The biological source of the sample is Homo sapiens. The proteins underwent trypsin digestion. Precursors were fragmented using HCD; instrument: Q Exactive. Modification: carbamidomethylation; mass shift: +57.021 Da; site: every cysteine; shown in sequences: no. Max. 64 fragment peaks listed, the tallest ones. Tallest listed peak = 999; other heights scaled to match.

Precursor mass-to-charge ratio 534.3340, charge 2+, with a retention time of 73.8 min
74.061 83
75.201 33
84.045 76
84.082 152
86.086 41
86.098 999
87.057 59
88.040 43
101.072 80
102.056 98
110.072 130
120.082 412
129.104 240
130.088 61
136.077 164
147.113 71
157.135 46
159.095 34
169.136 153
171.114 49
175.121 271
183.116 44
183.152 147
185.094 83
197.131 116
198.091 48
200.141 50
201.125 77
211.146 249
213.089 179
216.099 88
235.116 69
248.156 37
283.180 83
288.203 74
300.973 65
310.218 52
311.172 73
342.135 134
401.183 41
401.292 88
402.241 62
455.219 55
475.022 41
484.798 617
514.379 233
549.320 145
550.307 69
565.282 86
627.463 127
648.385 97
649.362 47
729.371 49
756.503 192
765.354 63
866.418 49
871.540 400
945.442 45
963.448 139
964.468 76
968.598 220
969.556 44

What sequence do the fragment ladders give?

The 2+ precursor ion, m/z 534.3340, has neutral mass 1066.653 Da.

Starting from water plus a proton (19.018), the y series reads from the C-terminus:
y1 175.121: +156.103 = R
y2 288.203: +113.082 = L/I
y3 401.292: +113.089 = L/I
y4 514.379: +113.087 = L/I
y5 627.463: +113.084 = L/I
y6 756.503: +129.040 = E
y7 871.540: +115.037 = D
y8 968.598: +97.058 = P
What is left from the last y ion to MH+: 99.06 = V

The peptide that matches is VPDEIILLR, with a calculated mass of 1066.639 Da. The mass differences alone cannot distinguish L from I.

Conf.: 99%
What each peak is:
y1+ 175.121
y2+ 288.203
y3+ 401.292
y4+ 514.379
y5+ 627.463
y6+ 756.503
y7+ 871.540
y8+ 968.598
y8++ 484.798
b2+ 197.131
b6-H2O+ 649.362
a2+ 169.136
internal PD-CO 185.094
internal PD 213.089
internal PDE 342.135
internal PDEI 455.219
Imm-E-H2O 84.045
Imm-L/I 86.098
Imm-D 88.040
Imm-E 102.056